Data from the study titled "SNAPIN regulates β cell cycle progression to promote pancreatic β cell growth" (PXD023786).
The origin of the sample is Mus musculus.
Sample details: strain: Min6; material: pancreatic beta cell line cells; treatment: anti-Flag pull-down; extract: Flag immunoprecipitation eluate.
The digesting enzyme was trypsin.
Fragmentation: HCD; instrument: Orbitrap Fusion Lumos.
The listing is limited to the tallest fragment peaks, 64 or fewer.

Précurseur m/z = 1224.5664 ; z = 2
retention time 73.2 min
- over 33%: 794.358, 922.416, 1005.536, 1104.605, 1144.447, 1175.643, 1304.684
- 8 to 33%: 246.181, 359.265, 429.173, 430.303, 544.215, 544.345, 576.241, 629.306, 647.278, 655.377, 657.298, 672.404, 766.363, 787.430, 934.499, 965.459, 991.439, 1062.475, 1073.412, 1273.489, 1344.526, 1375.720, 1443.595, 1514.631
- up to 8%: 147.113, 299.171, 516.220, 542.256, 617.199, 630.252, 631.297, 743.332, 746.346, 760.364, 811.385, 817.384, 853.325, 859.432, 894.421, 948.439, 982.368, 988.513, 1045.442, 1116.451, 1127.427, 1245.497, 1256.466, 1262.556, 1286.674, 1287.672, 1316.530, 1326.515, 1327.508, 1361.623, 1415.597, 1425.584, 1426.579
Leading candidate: YQDHLHQC[+47.9847]AEAVAFDQNALVK
ID confidence: fairly confident
PTMs: trioxidation on C8
Monoisotopic mass: 2447.1176 Da
Precursor mass error: +0.3 ppm
Explained intensity: 82%
Source protein: BLOC-1-related complex subunit 5 (Borcs5, Q9D920)
Protein positions: 96-116
Protein's organism: Mus musculus
Observed mass: 2447.118 Da
Residues whose order the peaks leave open: Y1-H4
Ion assignments: y1 at 147.113, y2 at 246.181, int(NAL) at 299.171, y3 at 359.265, int(DQNA) at 429.173, y4 at 430.303, a4 at 516.220, b4 at 544.215, y5 at 544.345, a5 at 629.306, y6-NH3 at 655.377, b5 at 657.298, y6 at 672.404, a6 at 766.363, y7 at 787.430, b6 at 794.358, a7 at 894.421, b7 at 922.416, y8 at 934.499, y9-NH3 at 988.513, y9 at 1005.536, b18 2+ at 1045.442, b8 at 1073.412, y10 at 1104.605, a9 at 1116.451, b9-NH3 at 1127.427, b9 at 1144.447, y11 at 1175.643, a10 at 1245.497, b10-NH3 at 1256.466, b10 at 1273.489, y12-H2O at 1286.674, y12-H2O 13C at 1287.672, y12 at 1304.684, a11 at 1316.530, b11-H2O at 1326.515, b11-NH3 at 1327.508, b11 at 1344.526, y13 at 1375.720, a12 at 1415.597, b12-H2O at 1425.584, b12-NH3 at 1426.579, b12 at 1443.595, b13 at 1514.631